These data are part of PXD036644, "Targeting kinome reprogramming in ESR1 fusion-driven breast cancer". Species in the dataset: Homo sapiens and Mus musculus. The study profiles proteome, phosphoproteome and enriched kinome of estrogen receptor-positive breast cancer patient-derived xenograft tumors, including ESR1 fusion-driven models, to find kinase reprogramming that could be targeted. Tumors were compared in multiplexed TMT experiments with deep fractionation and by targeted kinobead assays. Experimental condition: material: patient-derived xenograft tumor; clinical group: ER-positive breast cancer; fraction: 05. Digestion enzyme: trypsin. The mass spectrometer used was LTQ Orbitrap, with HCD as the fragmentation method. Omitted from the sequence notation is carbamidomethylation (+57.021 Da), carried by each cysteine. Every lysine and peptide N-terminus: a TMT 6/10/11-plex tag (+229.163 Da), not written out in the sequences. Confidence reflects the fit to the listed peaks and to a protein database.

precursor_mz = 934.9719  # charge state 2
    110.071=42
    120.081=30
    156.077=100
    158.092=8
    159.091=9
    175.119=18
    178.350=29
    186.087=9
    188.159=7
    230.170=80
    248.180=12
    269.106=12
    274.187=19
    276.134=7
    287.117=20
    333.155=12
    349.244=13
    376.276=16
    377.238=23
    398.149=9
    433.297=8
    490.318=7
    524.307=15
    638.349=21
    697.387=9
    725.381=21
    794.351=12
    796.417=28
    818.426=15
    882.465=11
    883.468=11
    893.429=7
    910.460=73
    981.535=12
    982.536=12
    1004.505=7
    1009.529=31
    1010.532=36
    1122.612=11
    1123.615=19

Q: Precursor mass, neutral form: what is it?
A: In daltons, 1867.929, from (m/z − 1.00728) × 2.

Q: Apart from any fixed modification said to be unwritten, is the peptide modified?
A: No, there is none to report.

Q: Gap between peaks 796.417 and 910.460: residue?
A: The gap amounts to 114.043; the matching residue is asparagine (N) at residue mass 114.043.

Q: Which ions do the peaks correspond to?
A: y1 = 156.077, y2 = 287.117, b1 = 377.238, b2 = 524.307, b3 = 638.349, b4 = 725.381, b5 = 796.417, b6 = 910.460, b7 = 1009.529, b8 = 1122.612, y2-H2O = 269.106, y3-NH3 = 398.149, b6-NH3 = 893.429, a1 = 349.244, a4 = 697.387, a6 = 882.465, a7 = 981.535, AN-CO internal = 158.092, AN internal = 186.087, FQ internal = 276.134, QGF internal = 333.155, imm H = 110.071, imm F = 120.081, tag ion = 230.170, a6 M+1 = 883.468, a7 M+1 = 982.536, b7 M+1 = 1010.532

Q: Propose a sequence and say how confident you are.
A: FFNSANVLQGFQMH
How sure: very strong

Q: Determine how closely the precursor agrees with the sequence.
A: The m/z should be 934.9694 in theory, so the error is +2.7 ppm.